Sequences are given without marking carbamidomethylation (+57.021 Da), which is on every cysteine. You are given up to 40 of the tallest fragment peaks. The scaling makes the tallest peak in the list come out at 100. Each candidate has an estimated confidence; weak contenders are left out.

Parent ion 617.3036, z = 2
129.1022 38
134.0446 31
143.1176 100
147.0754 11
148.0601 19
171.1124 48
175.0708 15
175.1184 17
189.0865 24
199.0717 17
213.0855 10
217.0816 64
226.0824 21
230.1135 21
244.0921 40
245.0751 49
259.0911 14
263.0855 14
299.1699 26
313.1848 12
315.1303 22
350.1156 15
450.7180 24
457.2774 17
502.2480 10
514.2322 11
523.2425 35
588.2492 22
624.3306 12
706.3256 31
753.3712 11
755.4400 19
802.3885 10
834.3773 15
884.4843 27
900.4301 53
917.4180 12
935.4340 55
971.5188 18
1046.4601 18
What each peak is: 134.0446 y1; 143.1176 a2; 171.1124 b2; 189.0865 int ES-CO; 199.0717 int ES-H2O; 217.0816 int ES; 230.1135 int QT; 245.0751 y2-H2O; 263.0855 y2; 299.1699 b3; 350.1156 y3; 457.2774 int TQKV; 523.2425 y9-H2O++; 706.3256 y6; 755.4400 b7; 834.3773 y7; 884.4843 b8; 917.4180 y8-H2O; 935.4340 y8; 971.5188 b9; 1046.4601 y9-NH3
Peptide candidates:
- GLQTQKVESED (prob. 99%)
Modified residues: none
Matched intensity: 64%
Protein match: Large ribosomal subunit protein eL31 (rpl31, A0A2B4S1A7)
Measured neutral mass: 1232.593 Da
Residues the ladder does not order: G1-L2, K6-V7

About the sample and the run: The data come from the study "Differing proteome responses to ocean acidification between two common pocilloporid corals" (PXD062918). Taxon: Stylophora pistillata. Recorded for this sample: material: whole body tissue; treatment: seawater pCO2 ~940 ppm; time: 62 days; medium: seawater at 28 C; method: Q Exactive HF, label-free. Protease for the digest: trypsin. Ions fragmented via HCD.